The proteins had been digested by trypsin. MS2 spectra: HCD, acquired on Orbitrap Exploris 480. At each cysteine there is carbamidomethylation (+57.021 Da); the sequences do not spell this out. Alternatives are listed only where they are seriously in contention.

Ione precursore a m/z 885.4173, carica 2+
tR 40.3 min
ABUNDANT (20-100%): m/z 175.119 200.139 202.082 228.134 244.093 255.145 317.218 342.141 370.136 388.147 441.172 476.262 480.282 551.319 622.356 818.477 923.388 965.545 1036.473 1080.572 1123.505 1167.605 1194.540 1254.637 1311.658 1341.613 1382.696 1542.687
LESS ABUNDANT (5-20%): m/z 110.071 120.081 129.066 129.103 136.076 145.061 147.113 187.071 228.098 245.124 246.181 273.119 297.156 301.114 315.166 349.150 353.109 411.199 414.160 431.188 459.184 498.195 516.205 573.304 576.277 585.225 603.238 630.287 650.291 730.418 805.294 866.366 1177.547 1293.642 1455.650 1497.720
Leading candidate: SGGADAGSSDFPVAAYAVK, 99%
Formula: C77H116N20O28
Calculated monoisotopic mass: 1768.8268 Da
Mass error: -3.8 ppm
Matched intensity: 56%
Bonds covered: 16 of 18
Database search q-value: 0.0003
Fragment assignments: {"immonium F": 120.081, "int. GA": 129.066, "y1-18": 129.103, "immonium Y": 136.076, "b2": 145.061, "y1": 147.113, "int. AD": 187.071, "b3": 202.082, "int. GAD": 244.093, "a4": 245.124, "y2": 246.181, "b4": 273.119, "int. GGAD": 301.114, "y3": 317.218, "b5-18": 370.136, "b5": 388.147, "a6": 431.188, "b6-18": 441.172, "b6": 459.184, "y4": 480.282, "b7-18": 498.195, "b7": 516.205, "y5": 551.319, "int. PVAAYA": 573.304, "b8-18": 585.225, "b8": 603.238, "y6": 622.356, "b10": 805.294, "y8": 818.477, "y9": 965.545, "y10": 1080.572, "y11": 1167.605, "y12": 1254.637, "y13-18": 1293.642, "y13": 1311.658, "y14": 1382.696, "y15": 1497.720}